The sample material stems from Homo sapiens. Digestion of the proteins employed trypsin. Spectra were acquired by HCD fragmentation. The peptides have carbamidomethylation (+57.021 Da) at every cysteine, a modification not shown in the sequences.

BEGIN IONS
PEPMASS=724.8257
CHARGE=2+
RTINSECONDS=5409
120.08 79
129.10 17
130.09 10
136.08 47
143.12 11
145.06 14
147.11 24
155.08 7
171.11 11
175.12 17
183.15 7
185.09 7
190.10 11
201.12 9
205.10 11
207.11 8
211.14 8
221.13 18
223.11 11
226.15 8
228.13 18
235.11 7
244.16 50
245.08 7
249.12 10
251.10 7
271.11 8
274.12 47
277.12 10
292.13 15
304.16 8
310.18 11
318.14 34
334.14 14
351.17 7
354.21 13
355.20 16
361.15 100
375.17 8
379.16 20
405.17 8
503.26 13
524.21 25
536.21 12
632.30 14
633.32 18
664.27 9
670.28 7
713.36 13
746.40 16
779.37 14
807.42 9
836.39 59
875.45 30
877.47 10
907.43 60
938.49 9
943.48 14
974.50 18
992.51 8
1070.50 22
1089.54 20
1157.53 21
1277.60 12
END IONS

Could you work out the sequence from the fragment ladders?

Precursor m/z = 724.8257, charge = 2+, neutral mass = 1447.637 Da.

In the y series, reading runs from the C-terminus and begins at water plus a proton (19.018):
y1 147.11: +128.09 = K
y2 244.16: +97.05 = P
y4 503.26: +259.10 = perhaps C(+57.02) + V, or M + Q (order unknown)
y5 632.30: +129.04 = E
y6 779.37: +147.07 = F
y7 836.39: +57.02 = G
y8 907.43: +71.04 = A
y9 1070.50: +163.07 = Y
y10 1157.53: +87.03 = S
MH+ - last y ion: 291.11 = perhaps Q + Y (order unknown)

b-ion series, N-terminus onward, starting at 1.007 (a proton):
b? 145.06: +144.05 = perhaps G + S (order unknown)
b? 292.13: +147.07 = F
b? 379.16: +87.03 = S
b? 670.28: +291.12 = perhaps Q + Y (order unknown)

These singly charged ions give only part of the sequence: [144.05 Da]FSYAGFE[259.10 Da]PK.

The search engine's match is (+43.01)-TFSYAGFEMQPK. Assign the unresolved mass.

144.05: (+43.01)-T, 144.053 by calculation
259.10: MQ, 259.099 by calculation
Whole peptide: calculated 1447.644 Da, measured 1447.637.

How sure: 0.99
Peaks accounted for: y(1) (147.11), y(2) (244.16), y(4) (503.26), y(5) (632.30), y(6) (779.37), y(7) (836.39), y(8) (907.43), y(9) (1070.50), y(10) (1157.53), b(1) (145.06), b(2) (292.13), b(3) (379.16), b(6) (670.28), y(1)-H2O (129.10), y(1)-NH3 (130.09), y(2)-H2O (226.15), y(3)-H2O (354.21), y(3)-NH3 (355.20), b(2)-H2O (274.12), b(3)-H2O (361.15), b(4)-H2O (524.21), a(3) (351.17), internal-GF (205.10), internal-FS-CO (207.11), internal-SY-CO (223.11), internal-FS (235.11), internal-FE-CO (249.12), internal-SY (251.10), internal-FE (277.12), internal-GFE (334.14), internal-AGFE (405.17), internal-FEMQ (536.21), immonium F (120.08), immonium Y (136.08)